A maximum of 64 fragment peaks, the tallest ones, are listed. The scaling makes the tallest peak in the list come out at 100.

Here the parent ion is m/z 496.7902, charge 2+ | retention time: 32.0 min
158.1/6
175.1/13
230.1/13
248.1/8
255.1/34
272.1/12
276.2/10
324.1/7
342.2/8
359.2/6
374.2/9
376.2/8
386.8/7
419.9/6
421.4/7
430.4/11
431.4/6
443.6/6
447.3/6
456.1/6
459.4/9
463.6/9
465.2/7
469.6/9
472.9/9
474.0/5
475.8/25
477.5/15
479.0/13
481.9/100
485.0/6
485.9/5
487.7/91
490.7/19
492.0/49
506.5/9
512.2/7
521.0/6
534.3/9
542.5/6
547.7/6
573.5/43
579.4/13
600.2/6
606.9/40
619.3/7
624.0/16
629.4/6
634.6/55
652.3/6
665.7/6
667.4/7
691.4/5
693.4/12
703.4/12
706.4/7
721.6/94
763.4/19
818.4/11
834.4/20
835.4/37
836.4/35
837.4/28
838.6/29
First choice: [+229.1629]-GSLFSPR
Confidence: 99%
Modifications: a TMT 6/10/11-plex tag on the N-terminus; Intensity explained: 19%; Backbone bonds with an ion: 5 of 6; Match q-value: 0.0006; Neutral mass: 991.566 Da; Stretches of unproven order: G1-S2
Fragment ions:
- 721.6: b5
- 634.6: b4
- 175.1: y1
- 272.1: y2
- 506.5: y4
- 374.2: b2
- 469.6: b3-H2O
- 459.4: a3

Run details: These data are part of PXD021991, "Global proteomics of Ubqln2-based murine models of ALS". The study covers Homo sapiens and Mus musculus. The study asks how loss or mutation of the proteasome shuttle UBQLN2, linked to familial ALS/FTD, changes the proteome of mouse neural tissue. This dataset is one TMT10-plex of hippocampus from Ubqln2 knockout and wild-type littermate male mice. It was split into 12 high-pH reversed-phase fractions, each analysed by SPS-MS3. Sample details: material: hippocampus; tmt channels: Ubqln2 knockout and wild type littermates mixed; method: TMT10-plex SPS-MS3, Orbitrap Fusion; fraction: 2. Digest: trypsin. Fragmentation was done with CID. Fragments were measured at unit resolution, so match them within 0.5 m/z.